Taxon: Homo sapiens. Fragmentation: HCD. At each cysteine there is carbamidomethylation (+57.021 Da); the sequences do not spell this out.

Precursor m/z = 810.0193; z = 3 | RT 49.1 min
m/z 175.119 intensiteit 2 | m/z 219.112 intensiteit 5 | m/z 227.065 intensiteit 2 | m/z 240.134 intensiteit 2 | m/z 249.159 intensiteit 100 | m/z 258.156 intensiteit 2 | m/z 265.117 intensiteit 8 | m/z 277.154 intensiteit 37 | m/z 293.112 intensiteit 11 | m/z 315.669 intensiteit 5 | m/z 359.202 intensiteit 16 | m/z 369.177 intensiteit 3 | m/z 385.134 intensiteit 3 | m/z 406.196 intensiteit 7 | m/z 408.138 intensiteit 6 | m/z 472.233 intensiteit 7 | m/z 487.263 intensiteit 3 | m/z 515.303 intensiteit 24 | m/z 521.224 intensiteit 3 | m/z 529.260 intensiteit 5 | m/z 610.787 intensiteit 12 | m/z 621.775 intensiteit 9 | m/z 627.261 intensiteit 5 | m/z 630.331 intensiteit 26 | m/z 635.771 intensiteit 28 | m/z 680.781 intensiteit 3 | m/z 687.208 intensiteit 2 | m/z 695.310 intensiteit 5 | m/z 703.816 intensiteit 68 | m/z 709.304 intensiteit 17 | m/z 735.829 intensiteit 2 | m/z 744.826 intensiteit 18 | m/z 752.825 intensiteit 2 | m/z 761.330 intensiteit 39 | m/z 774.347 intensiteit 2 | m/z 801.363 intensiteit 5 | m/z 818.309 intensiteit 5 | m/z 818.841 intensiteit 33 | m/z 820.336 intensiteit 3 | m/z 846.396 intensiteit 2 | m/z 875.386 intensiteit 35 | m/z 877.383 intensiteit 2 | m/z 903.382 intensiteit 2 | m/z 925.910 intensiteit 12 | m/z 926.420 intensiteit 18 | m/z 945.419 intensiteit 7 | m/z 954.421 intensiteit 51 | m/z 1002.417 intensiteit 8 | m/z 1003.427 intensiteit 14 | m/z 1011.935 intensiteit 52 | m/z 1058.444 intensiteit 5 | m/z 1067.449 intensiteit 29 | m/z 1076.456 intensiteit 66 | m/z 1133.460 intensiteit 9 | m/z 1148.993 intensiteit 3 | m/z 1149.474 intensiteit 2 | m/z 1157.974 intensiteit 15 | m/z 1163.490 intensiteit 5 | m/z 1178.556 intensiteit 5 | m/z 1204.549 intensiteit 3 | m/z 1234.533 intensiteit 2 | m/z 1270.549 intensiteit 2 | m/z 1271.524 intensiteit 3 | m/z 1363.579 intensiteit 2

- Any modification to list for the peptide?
  No modifications to list.

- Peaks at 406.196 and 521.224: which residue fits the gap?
  The gap amounts to 115.028; the matching residue is aspartate (D) at residue mass 115.027.

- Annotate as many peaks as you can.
  175.119 (y1), 249.159 (a2), 258.156 (y4++), 265.117 (internal YE-CO), 277.154 (b2), 293.112 (internal YE), 315.669 (y5++), 359.202 (y3), 406.196 (b3), 408.138 (internal YED), 472.233 (y8++), 515.303 (y4), 521.224 (b4), 610.787 (y10++), 630.331 (y5), 695.310 (y12-NH3++), 703.816 (y12++), 761.330 (y13++), 818.841 (y14++), 875.386 (y15++), 925.910 (y16++), 945.419 (y17-H2O++), 954.421 (y17++), 1003.427 (y18-NH3++), 1011.935 (y18++), 1067.449 (y19-H2O++), 1076.456 (y19++), 1149.474 (y20-NH3++)

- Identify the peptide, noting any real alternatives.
  LYEDGTLDDGEYNPTDDRPSR
Reliability: very high

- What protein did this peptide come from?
  DNA-directed RNA polymerases I, II, and III subunit RPABC3 (POLR2H, P52434), residues 64 to 84.

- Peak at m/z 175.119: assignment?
  m/z 175.119 represents y1, namely the last residue (R), charge 1+.

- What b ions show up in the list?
  b2, b3 and b4.